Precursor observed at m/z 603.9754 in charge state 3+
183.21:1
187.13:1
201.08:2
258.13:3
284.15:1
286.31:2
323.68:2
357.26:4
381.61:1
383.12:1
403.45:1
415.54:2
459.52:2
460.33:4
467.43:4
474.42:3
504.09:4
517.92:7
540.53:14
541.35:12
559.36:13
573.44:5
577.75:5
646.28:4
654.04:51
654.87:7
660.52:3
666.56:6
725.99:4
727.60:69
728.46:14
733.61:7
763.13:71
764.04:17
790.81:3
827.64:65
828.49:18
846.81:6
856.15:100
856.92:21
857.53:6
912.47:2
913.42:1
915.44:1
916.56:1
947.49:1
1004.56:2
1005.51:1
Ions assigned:
646.28 → y5
467.43 → y8(2+)
540.53 → y9(2+)
654.04 → y11(2+)
727.60 → y12(2+)
763.13 → y13(2+)
827.64 → y14(2+)
856.15 → y15(2+)
286.31 → b3
357.26 → b4
504.09 → b5
258.13 → a3
Top candidate: VGEAFIIFATDEDARR
Confidence: secure, 99%
Molecular formula: C80H124N22O26
Calculated mass: 1808.9057 Da
Intensity explained: 68%
Bond coverage: 8 of 15
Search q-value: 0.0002
Precursor neutral mass: 1808.904 Da
Residues whose order the peaks leave open: A9-D11, E12-R16

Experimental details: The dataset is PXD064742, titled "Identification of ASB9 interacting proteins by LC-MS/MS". Sample from Mus musculus. The proteins had been digested by trypsin. Mass spectrometer used: LTQ Orbitrap Velos. Fragment masses are of low resolution, good to about 0.5 m/z.